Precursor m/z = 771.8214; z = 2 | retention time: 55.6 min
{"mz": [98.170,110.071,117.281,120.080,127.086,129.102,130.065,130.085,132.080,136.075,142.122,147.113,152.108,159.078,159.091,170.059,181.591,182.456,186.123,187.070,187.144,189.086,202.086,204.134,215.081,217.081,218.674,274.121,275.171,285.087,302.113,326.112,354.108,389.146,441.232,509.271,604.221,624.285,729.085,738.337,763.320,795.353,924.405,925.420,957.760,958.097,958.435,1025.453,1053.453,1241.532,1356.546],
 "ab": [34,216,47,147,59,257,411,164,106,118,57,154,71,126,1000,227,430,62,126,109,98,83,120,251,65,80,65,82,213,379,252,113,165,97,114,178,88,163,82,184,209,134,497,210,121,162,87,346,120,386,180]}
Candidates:
1) WDSETGENDSFAGK - 99%
Molecular formula: C65H91N17O27
Monoisotopic mass: 1541.6270 Da
Mass error: +0.8 ppm
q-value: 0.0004
From protein: WD repeat-containing protein 1 (WDR1, O75083)
Taxon: Homo sapiens
Specificity: one end was not made by the enzyme
Order not fixed by the main ion series: G6-E7, N8-D9, S10-F11
Marked peaks: {"159.091": "imm W", "924.405": "y9", "1241.532": "y12", "1025.453": "y10", "129.102": "y1-H2O", "302.113": "b2", "204.134": "y2", "275.171": "y3", "738.337": "y7", "1356.546": "y13", "509.271": "y5", "130.085": "y1-NH3", "147.113": "y1", "120.080": "imm F", "186.123": "y2-H2O", "187.070": "internal GE", "389.146": "b3", "189.086": "internal SE-CO", "274.121": "a2", "217.081": "internal SE"}

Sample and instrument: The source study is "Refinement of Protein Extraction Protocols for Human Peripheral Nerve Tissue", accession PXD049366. Organism: Homo sapiens. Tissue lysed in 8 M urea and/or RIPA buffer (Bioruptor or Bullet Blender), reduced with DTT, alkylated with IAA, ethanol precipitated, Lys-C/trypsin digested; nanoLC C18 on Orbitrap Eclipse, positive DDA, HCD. Sample conditions: material: sural nerve tissue, fresh frozen; extract: RIPA buffer then 8 M urea, Bullet Blender; dose: 10000 µg tissue. enzyme=trypsin. Spectra were recorded on Orbitrap Eclipse using HCD fragmentation.